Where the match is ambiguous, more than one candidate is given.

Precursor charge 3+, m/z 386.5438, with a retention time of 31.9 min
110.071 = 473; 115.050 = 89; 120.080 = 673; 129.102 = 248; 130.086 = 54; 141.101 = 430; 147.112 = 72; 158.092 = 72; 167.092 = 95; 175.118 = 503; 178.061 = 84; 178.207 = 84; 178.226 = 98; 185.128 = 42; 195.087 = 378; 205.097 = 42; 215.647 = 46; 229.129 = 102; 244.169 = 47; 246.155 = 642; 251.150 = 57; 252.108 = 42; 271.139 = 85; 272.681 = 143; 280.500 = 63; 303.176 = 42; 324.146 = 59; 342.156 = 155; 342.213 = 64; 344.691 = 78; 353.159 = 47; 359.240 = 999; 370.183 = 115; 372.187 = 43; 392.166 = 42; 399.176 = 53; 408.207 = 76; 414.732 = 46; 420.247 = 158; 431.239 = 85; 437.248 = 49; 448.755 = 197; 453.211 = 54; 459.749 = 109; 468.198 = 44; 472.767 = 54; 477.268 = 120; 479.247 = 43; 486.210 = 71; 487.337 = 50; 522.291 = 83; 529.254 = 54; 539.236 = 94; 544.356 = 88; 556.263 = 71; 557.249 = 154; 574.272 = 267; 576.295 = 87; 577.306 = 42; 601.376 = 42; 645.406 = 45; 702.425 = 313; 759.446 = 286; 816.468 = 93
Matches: {"FGHGSAK[GG]LAR": "99%"}
Mods: a diglycine remnant of ubiquitin on K7
Calculated monoisotopic mass: 1156.6101 Da
Mass error: -0.5 ppm
Explained intensity: 58%
Cleavages seen: 8 of 9
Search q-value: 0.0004
Protein: ATP-binding cassette sub-family F member 2 (ABCF2, Q9UG63)
Protein positions: 345-354
Organism: Homo sapiens
Interpreted peaks:
| m/z | ion |
|---|---|
| 359.240 | y3+ |
| 120.080 | imm. F |
| 246.155 | y2+ |
| 175.118 | y1+ |
| 110.071 | imm. H |
| 195.087 | internal GH |
| 759.446 | y6+ |
| 342.156 | b3+ |
| 557.249 | b6+ |
| 477.268 | y8++ |
| 229.129 | y2-NH3+ |
| 167.092 | internal GH-CO |
| 539.236 | b6-H2O+ |
| 816.468 | y7+ |
| 158.092 | y1-NH3+ |
| 486.210 | b5+ |
| 342.213 | y3-NH3+ |
| 324.146 | b3-H2O+ |
| 529.254 | a6+ |
| 399.176 | b4+ |
| 353.159 | internal HGSA |
| 468.198 | b5-H2O+ |
| 252.108 | internal GHG |
| 601.376 | y4+ |
| 185.128 | internal LA |
| 205.097 | b2+ |

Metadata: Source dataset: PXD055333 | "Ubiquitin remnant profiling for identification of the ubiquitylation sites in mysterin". organism=Homo sapiens. Cleaved with trypsin. Mass spectrometer: Orbitrap Fusion Lumos. Fragmentation method: HCD.